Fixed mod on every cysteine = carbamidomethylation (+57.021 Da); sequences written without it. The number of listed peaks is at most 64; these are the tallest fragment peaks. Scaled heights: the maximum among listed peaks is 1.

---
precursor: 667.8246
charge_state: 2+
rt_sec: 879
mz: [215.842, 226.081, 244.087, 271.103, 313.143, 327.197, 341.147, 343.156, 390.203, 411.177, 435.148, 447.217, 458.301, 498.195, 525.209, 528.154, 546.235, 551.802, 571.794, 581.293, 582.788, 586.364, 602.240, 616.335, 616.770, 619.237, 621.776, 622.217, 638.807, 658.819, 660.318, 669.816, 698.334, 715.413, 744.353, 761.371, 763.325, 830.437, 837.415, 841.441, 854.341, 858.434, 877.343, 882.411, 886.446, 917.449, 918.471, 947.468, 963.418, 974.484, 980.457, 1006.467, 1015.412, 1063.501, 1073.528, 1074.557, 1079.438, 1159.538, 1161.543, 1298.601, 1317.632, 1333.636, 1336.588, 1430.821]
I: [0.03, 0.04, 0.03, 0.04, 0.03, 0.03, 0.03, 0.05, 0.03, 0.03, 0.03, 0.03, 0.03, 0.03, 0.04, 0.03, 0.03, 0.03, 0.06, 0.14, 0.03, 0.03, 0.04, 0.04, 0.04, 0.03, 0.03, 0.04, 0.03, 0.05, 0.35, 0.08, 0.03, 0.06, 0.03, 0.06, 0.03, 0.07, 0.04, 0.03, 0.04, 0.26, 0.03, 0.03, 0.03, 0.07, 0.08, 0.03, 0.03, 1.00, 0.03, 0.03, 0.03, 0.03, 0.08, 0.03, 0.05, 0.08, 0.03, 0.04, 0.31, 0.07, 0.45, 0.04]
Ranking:
  SSSVGSDEQVLAR, probability 90%
Elemental formula: C53H91N17O23
Calculated mass: 1333.6474 Da
Protein match: Amino acid transporter (PDIGIT_LOCUS4922, A0A9W4UAN3)
Order not shown by the fragments: S1-V4, V10-R13
Peak identities: y9 at 974.484 | y7 at 830.437 | y8 at 917.449 | y6 at 715.413 | y11-H2O^2 at 571.794 | p-H2O^2 at 658.819 | b4-H2O at 343.156 | b7-H2O at 602.240 | y4 at 458.301 | b9 at 877.343 | y5 at 586.364 | b3-H2O at 244.087

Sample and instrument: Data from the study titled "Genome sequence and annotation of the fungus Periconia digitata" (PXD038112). This one is from Periconia digitata. Sample details: strain: Y3 (CNCM I-4278); material: mycelium. Protein cleavage by trypsin. The mass spectrometer used for acquisition was timsTOF Pro.